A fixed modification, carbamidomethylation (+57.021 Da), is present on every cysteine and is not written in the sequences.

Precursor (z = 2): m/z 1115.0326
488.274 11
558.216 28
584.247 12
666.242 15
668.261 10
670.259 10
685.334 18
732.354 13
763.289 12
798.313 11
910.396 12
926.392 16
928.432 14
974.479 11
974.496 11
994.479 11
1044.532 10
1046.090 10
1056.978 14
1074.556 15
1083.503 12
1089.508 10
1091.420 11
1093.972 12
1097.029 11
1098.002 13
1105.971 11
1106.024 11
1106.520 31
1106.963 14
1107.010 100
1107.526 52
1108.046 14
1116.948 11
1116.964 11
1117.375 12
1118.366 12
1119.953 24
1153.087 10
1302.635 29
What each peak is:
488.274  y4
558.216  b5
668.261  b6-H2O
910.396  b8-NH3
1074.556  y9
1106.024  parent-H2O++
1106.520  parent-NH3++
1302.635  y11
First choice: QNSNNQQIIDTLENELAER [60%]; or something unlisted [40%]
Precursor neutral mass: 2228.051 Da

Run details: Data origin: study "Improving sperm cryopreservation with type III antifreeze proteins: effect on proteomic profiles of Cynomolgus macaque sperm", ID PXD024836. The sample: organism: Macaca fascicularis; material: sperm. The peptides come from proteins digested with trypsin. Recorded on timsTOF Pro.